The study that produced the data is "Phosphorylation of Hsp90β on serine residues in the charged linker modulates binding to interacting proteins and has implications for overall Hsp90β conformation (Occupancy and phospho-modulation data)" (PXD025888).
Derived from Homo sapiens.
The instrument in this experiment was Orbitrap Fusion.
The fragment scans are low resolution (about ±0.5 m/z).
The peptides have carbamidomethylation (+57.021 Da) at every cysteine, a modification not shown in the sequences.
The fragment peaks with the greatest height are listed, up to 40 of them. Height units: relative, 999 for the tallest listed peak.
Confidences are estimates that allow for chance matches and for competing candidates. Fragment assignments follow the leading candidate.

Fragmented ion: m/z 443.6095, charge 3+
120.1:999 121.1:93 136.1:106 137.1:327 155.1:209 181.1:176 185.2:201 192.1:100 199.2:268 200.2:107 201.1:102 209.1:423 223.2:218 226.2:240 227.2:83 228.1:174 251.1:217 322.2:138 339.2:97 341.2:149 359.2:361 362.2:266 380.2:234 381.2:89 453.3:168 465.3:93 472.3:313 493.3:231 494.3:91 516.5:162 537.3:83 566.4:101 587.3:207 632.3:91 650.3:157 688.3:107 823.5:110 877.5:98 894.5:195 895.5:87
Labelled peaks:
155.1 → y1 +K[+8.0142]
226.2 → y2 +A
339.2 → y3 +L
453.3 → y4 +N
566.4 → y5 +L
823.5 → y8 +GSL
894.5 → y9 +A
516.5 → y10 2+ +H
650.3 → b7
137.1 → y1-H2O
322.2 → y3-NH3
877.5 → y9-NH3
632.3 → b7-H2O
199.2 → a2
209.1 → b2-H2O or y2-NH3
895.5 → y9 isotope
Putative peptide: LIAHAGSLLNLAK[+8.0142] - very strong, 99%
Molecular formula: C54[13C]6H105N15[15N]2O16; Precursor error: -0.0 ppm; Matched intensity: 37%; From protein: Nucleolar protein 58 (NOP58, Q9Y2X3); Protein's organism: Homo sapiens